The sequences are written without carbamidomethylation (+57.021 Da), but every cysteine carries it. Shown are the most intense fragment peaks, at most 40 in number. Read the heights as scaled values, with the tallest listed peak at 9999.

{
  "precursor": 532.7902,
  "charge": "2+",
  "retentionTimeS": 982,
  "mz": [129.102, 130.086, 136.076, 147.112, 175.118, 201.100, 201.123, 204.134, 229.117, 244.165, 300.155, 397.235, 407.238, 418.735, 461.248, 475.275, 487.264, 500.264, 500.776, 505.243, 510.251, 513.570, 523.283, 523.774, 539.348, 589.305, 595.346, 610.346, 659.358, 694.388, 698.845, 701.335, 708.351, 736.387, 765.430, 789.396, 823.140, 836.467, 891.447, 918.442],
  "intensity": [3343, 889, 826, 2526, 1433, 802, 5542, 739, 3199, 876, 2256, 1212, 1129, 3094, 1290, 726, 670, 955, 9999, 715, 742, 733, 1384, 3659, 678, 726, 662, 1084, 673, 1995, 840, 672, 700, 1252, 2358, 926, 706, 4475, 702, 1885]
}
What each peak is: 147.112 = y1 +K, 204.134 = y2 +G, 694.388 = y6, 765.430 = y7 +A, 836.467 = y8 +A, 418.735 = y8(2+), 475.275 = y9(2+) +I, 229.117 = b2 +DI, 300.155 = b3 +A, 129.102 = y1-H2O, 130.086 = y1-NH3, 201.123 = a2, 136.076 = Y immonium
Likeliest peptide: DIAAYQAKGK
Chance of being right: 0.99
Modified residues: none
Theoretical neutral mass: 1063.5662 Da
Precursor error: -0.3 ppm
Matched intensity: 46%
Bond coverage: 6 of 9
Order taken from the database: Y5-K8

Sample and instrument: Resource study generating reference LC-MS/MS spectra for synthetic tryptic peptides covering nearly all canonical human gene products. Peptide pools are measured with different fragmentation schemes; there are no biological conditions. Experimental condition: run type: standard. Dissociation method: HCD. Sample: chemically synthesised peptides.